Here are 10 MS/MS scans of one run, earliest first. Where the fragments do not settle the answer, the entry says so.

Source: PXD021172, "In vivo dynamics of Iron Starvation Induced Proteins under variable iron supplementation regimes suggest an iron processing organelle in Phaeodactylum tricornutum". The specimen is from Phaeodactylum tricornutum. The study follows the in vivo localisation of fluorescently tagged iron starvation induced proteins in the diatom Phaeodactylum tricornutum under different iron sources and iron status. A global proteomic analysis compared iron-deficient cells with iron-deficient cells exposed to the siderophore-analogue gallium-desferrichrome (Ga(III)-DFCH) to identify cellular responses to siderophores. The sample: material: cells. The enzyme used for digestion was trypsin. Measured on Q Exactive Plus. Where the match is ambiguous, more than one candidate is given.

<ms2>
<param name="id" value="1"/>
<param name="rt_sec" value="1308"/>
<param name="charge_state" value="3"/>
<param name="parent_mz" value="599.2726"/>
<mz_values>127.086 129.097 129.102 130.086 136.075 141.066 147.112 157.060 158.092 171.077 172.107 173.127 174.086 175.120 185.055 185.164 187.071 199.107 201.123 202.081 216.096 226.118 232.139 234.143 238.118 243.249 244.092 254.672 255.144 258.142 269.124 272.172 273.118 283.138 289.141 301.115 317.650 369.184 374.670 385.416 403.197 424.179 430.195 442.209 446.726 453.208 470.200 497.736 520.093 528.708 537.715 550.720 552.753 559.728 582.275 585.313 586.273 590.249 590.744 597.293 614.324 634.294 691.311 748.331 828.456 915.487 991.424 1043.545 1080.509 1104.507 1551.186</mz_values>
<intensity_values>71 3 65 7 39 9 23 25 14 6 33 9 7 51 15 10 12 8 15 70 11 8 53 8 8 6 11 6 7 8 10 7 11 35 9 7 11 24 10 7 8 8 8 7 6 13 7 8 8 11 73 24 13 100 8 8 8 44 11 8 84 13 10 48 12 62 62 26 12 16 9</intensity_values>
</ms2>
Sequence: no confident match
Neutral mass: 1794.796 Da

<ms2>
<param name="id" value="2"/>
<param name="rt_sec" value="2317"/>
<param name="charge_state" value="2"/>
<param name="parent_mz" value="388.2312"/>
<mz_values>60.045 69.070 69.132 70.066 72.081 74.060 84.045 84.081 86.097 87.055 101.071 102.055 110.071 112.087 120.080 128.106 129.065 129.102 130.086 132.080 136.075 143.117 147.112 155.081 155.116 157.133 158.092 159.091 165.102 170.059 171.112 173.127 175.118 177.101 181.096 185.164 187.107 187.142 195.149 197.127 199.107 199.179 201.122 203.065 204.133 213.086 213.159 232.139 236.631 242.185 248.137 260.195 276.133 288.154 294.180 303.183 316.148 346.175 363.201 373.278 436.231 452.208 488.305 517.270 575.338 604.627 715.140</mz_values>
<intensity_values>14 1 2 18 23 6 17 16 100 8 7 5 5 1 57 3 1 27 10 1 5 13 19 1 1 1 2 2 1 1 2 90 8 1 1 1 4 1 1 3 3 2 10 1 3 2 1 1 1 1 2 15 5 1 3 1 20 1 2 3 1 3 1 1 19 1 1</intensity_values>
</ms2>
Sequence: SLSDIIK (prob. 70%); else SLSDLIK (prob. 5%); else SISDILK (prob. 5%); else anything else (prob. 20%)
Mass alone cannot separate the I and L versions.
Neutral mass: 774.448 Da
Fragment assignments (first sequence):
60.045	a1
84.081	immonium K-NH3
86.097	immonium L/I
129.102	y1-H2O
130.086	y1-NH3
147.112	y1
173.127	a2
201.122	b2
203.065	int SD
242.185	y2-H2O
260.195	y2
288.154	b3
316.148	int LSD
373.278	y3
488.305	y4
575.338	y5

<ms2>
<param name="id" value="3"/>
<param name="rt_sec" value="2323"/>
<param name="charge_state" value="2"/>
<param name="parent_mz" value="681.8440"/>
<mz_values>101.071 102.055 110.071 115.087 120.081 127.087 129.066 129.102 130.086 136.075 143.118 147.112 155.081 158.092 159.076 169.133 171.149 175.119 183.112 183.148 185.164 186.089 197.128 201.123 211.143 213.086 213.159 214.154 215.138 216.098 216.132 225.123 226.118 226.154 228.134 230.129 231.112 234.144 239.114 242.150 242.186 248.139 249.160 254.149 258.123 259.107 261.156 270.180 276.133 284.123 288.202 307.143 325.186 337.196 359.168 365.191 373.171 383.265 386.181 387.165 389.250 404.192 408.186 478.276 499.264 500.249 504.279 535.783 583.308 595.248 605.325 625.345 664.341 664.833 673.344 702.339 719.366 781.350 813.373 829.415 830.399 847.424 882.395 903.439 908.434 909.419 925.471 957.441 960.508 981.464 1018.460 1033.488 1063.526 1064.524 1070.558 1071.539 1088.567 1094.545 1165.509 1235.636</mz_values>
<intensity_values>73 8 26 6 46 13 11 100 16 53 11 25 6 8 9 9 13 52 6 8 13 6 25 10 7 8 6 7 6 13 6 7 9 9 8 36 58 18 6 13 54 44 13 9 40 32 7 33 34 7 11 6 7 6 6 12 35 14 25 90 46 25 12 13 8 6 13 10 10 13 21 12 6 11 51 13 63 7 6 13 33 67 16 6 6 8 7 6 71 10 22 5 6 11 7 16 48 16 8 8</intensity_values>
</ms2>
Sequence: unidentified
Neutral mass: 1361.673 Da

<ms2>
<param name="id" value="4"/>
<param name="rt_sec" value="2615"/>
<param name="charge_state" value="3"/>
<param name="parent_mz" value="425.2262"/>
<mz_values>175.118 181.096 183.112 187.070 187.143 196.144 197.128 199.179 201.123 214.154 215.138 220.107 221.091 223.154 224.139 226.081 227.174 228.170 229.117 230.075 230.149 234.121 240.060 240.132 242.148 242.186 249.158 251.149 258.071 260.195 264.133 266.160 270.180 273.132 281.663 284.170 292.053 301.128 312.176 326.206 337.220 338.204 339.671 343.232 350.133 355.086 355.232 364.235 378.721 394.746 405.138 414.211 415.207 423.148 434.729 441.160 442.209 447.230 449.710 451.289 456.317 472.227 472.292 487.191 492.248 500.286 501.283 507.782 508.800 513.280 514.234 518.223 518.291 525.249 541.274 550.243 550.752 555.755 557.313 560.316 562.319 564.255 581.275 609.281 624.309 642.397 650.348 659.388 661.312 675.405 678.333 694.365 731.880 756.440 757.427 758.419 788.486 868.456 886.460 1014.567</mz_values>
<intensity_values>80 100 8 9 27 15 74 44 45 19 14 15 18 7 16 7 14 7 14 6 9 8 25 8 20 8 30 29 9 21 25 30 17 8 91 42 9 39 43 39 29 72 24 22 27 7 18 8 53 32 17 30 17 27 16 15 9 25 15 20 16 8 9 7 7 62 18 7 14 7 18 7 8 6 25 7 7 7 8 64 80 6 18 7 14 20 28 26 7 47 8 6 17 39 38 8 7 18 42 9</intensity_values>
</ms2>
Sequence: no peptide assigned
Neutral mass: 1272.657 Da

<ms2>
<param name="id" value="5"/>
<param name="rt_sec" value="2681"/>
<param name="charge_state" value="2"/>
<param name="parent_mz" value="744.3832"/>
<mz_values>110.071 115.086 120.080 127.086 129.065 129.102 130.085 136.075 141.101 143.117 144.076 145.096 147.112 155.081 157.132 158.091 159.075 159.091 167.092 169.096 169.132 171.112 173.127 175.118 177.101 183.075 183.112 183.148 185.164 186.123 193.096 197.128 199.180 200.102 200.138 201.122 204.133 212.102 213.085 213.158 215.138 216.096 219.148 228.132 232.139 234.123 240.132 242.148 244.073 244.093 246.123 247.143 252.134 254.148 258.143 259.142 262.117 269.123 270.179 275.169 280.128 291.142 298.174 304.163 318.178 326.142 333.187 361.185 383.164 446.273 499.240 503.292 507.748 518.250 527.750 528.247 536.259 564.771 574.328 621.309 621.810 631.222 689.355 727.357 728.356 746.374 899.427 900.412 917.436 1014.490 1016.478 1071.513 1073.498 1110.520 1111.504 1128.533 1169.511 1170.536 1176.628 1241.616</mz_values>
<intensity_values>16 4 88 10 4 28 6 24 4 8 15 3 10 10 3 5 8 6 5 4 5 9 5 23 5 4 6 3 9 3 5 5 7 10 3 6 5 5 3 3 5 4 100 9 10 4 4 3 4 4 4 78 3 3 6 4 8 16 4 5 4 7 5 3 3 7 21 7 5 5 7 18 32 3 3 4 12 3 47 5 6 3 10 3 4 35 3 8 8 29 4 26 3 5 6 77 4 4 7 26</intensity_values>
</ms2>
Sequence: no reliable match
Neutral mass: 1486.752 Da

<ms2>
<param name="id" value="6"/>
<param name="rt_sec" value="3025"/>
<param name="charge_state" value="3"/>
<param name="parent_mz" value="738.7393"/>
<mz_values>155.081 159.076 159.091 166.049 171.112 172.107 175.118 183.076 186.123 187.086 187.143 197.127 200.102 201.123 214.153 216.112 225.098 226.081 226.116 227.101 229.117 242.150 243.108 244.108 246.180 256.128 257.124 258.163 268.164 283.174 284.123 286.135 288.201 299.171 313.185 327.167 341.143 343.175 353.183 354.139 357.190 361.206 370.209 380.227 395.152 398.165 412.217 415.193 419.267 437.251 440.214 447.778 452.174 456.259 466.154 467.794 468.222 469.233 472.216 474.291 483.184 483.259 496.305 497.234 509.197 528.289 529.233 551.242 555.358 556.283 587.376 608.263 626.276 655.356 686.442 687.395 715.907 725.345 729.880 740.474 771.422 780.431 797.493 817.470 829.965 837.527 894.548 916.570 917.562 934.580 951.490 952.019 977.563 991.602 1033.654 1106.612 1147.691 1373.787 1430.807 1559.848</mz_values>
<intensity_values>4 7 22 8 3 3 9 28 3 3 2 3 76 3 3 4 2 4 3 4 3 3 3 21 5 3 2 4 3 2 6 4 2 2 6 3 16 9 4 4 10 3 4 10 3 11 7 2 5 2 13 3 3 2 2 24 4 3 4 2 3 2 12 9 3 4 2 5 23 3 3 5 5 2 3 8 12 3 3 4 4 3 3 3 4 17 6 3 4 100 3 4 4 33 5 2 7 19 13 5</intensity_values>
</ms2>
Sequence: not identified
Neutral mass: 2213.196 Da

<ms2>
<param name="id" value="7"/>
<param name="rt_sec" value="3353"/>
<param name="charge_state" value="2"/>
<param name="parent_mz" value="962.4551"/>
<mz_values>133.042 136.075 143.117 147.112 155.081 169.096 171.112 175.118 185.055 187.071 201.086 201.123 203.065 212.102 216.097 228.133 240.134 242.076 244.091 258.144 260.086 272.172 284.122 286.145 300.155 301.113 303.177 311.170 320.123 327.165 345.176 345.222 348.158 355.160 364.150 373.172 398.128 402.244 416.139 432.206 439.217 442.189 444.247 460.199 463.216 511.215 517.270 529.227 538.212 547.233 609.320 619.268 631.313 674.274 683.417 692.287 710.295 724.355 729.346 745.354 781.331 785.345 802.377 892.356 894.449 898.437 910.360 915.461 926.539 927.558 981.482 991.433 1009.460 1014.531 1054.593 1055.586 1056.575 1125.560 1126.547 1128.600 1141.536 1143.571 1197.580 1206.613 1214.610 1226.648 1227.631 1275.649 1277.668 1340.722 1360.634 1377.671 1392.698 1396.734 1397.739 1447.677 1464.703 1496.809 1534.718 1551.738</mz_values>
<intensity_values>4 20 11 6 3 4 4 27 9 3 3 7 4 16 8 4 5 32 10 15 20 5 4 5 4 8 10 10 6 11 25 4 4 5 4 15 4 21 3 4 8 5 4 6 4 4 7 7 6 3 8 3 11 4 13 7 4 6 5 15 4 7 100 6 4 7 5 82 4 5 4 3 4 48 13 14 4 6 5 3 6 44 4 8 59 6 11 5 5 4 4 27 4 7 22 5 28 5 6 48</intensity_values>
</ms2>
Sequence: unassigned
Neutral mass: 1922.896 Da

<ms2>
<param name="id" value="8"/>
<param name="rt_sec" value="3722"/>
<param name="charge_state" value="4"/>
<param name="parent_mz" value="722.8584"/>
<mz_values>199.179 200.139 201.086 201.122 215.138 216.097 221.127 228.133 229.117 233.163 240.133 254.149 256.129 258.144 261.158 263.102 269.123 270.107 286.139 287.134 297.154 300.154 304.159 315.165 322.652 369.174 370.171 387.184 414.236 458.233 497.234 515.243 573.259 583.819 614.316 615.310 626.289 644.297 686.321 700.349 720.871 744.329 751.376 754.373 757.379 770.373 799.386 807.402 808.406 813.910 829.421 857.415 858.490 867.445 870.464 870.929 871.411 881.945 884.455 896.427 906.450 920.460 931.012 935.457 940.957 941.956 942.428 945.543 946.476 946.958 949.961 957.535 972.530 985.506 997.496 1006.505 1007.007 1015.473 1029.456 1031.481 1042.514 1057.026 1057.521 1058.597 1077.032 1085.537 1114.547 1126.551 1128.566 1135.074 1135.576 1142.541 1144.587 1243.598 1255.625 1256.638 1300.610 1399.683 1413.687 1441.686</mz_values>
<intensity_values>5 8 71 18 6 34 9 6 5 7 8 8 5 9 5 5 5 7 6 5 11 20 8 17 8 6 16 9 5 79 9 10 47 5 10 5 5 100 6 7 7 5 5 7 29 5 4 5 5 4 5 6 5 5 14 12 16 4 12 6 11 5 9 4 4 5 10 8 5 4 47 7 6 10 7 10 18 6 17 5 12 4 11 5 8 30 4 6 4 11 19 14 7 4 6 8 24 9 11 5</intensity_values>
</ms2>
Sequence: unidentified
Neutral mass: 2887.404 Da

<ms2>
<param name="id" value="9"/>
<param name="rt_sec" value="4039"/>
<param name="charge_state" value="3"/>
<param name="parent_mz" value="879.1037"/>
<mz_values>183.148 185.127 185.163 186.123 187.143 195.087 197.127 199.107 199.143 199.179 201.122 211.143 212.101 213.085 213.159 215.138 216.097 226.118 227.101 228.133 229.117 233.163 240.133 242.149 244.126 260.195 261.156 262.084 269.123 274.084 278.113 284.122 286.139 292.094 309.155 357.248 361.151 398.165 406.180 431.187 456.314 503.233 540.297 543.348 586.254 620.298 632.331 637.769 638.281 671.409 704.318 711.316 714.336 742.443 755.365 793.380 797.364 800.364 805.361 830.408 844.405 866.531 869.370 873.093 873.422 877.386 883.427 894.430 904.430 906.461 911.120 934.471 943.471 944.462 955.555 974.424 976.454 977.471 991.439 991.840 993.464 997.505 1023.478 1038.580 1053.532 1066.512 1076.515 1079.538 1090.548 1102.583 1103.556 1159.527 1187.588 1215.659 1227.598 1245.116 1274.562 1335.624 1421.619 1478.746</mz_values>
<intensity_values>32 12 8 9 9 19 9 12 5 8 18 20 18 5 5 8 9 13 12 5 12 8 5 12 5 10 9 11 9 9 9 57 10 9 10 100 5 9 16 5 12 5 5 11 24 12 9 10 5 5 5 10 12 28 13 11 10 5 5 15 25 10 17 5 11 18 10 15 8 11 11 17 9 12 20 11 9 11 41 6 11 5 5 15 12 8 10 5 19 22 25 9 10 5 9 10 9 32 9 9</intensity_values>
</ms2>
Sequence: not identified
Neutral mass: 2634.289 Da

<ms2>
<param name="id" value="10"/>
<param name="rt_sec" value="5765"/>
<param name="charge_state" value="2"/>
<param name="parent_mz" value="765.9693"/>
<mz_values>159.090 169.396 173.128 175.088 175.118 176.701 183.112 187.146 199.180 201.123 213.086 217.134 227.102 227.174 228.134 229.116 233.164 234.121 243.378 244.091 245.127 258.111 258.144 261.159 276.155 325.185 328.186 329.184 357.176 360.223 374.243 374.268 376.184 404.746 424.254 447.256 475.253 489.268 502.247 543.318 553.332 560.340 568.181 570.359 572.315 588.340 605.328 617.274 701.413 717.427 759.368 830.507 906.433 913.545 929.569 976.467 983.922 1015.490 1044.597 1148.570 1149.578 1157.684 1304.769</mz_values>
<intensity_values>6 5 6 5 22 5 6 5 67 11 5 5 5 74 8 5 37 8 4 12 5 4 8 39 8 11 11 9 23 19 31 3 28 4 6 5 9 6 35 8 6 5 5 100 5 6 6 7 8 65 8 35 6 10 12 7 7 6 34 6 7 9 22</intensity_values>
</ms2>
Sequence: no reliable match
Neutral mass: 1529.924 Da